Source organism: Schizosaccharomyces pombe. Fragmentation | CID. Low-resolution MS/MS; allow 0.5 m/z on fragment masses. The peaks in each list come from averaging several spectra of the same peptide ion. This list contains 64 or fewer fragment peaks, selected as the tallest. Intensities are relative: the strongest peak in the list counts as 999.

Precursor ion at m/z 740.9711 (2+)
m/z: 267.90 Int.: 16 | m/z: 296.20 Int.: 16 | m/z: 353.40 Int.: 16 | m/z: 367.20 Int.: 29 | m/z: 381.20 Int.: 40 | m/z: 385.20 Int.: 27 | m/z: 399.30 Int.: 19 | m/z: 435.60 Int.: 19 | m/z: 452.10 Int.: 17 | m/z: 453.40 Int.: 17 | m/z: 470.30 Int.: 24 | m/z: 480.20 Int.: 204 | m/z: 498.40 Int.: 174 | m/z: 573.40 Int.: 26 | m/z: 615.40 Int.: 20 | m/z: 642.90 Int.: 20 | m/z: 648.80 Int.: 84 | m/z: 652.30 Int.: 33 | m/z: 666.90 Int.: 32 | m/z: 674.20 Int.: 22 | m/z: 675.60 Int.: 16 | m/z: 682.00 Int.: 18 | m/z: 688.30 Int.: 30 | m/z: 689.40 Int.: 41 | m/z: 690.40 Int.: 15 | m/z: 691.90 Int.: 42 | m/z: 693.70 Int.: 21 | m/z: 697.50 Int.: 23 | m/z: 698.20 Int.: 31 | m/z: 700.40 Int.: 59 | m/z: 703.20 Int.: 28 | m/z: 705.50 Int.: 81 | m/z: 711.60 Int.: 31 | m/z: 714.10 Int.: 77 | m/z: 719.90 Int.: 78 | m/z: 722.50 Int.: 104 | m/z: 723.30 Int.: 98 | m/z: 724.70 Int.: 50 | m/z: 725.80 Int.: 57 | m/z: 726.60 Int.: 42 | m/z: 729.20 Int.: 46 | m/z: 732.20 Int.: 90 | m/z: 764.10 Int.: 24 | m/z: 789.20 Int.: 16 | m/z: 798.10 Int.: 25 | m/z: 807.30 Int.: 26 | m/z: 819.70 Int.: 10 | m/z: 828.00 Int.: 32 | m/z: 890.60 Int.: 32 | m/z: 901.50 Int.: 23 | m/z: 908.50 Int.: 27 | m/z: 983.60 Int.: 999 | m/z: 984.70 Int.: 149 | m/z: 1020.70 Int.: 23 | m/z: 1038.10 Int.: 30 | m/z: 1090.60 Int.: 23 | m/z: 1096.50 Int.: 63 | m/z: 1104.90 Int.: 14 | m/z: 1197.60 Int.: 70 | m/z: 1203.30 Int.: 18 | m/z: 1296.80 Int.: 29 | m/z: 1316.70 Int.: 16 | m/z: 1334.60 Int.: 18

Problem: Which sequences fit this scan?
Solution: AIVTLPVITEALIK
Estimated confidence: very high
Lower-ranked matches: none in contention

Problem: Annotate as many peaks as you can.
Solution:
- b4-H2O, 367.20
- b4, 385.20
- a5, 470.30
- b5-H2O, 480.20
- b5, 498.40
- y5, 573.40
- y12++, 648.80
- y6, 674.20
- y13++, 705.50
- precursor-H2O++, 732.20
- b8, 807.30
- b9-H2O, 890.60
- b9, 908.50
- y9, 983.60
- y9 isotope, 984.70
- b11-H2O, 1090.60
- y10, 1096.50
- y11, 1197.60
- y12, 1296.80

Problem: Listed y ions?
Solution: y5, y6, y9, y10, y11, y12 and y13.

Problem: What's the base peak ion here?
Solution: m/z 983.60 corresponds to y9, i.e. the last 9 residues (PVITEALIK), charge 1+.

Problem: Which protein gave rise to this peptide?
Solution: Uncharacterized protein C11G11.07 (SPBC11G11.07, Q9USZ2), residues 688 to 701.

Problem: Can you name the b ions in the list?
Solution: b4, b5, b8 and b9.